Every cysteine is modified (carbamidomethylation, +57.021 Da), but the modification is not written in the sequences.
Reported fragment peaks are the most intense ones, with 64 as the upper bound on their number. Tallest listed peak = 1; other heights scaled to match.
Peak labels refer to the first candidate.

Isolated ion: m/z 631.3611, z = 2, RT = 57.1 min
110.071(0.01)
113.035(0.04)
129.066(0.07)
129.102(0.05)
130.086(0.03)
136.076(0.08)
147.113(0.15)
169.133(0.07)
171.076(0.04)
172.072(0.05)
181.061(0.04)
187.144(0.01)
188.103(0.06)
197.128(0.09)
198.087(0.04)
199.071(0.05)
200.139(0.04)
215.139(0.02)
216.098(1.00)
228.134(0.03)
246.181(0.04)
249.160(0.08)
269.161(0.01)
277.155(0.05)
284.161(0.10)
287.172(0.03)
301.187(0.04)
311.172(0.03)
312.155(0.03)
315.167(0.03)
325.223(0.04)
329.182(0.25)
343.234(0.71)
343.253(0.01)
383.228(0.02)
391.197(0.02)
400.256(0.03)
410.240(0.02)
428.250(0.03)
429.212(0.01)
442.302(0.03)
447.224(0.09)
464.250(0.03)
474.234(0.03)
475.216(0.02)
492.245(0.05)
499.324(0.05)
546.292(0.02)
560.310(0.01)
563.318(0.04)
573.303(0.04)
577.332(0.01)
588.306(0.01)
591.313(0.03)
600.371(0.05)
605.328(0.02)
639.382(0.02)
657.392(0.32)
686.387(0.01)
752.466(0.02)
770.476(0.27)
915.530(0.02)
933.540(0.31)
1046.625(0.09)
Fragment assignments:
mz,ion
147.11,y1
246.18,y2
343.23,y3
442.30,y4
499.32,y5
600.37,y6
657.39,y7
770.48,y8
933.54,y9
1046.63,y10
216.10,b2
329.18,b3
492.25,b4
605.33,b5
129.10,y1-18
130.09,y1-17
325.22,y3-18
639.38,y7-18
752.47,y8-18
915.53,y9-18
198.09,b2-18
199.07,b2-17
311.17,b3-18
312.16,b3-17
474.23,b4-18
475.22,b4-17
588.31,b5-17
188.10,a2
301.19,a3
464.25,a4
577.33,a5
169.13,int. VP-28
197.13,int. VP
200.14,int. NI-28
228.13,int. NI
249.16,int. IY-28
277.16,int. IY
315.17,int. GTGV
391.20,int. NIY
136.08,Imm-Y
Peptide: TNIYLGTGVPVK
Probability correct: 99%
Theoretical neutral mass: 1260.7078 Da; Precursor error: -0.1 ppm; Intensity explained: 85%; Cleavages seen: 10 of 11; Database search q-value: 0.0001; From protein: Chromosome segregation protein ParM (GQ588_07230, A0A857DGK6); Taxon: Dehalobacter restrictus; Precursor neutral mass: 1260.708 Da

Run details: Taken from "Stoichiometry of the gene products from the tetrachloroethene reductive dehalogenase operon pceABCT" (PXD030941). Species: Dehalobacter restrictus. The digesting enzyme was trypsin. Fragmentation by HCD; spectra measured on Orbitrap Exploris 480.